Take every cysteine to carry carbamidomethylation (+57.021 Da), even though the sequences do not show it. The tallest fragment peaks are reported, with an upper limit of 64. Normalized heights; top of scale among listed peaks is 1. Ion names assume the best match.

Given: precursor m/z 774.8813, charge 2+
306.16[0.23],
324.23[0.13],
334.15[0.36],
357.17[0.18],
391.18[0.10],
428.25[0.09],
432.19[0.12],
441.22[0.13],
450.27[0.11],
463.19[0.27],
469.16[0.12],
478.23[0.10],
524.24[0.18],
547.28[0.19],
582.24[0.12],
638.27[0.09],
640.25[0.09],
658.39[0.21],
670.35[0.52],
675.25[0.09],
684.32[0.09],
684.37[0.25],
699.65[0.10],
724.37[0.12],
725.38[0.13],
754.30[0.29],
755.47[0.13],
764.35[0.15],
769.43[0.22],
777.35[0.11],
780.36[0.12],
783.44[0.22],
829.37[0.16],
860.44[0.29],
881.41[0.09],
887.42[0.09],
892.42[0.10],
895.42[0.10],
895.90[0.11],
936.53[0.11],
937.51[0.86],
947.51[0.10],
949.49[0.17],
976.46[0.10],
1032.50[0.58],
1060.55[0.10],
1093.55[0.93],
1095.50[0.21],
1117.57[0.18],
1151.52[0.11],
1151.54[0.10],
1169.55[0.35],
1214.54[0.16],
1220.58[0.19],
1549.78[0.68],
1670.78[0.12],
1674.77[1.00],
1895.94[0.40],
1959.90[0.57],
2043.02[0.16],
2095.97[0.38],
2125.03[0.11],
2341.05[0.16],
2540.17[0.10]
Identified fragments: 432.19 [b4]; 450.27 [y4]; 684.37 [y6]; 783.44 [y7]; 1060.55 [y9]; 1117.57 [y10]
Suggested sequence: SALCGNYVSFGVFK
Assignment confidence: 0.90
Precursor mass error: +2.5 ppm
Intensity explained: 7%
Bond coverage: 5 of 13
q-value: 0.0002
Source protein: Ran-binding protein 17 (Ranbp17, Q99NF8)
Location: 839-852
Species: Mus musculus
Measured neutral mass: 1547.748 Da

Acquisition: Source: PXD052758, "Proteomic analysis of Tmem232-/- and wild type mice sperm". The sample derives from Mus musculus. Recorded for this sample: material: sperm from caudal epididymis; time: 8 weeks old; multiplexed genotypes: Tmem232 knockout and wild type. Cleaved with trypsin. Analysis was carried out on timsTOF Pro. The peak lists were processed by MaxQuant, which moves fragments of known charge to their 1+ m/z.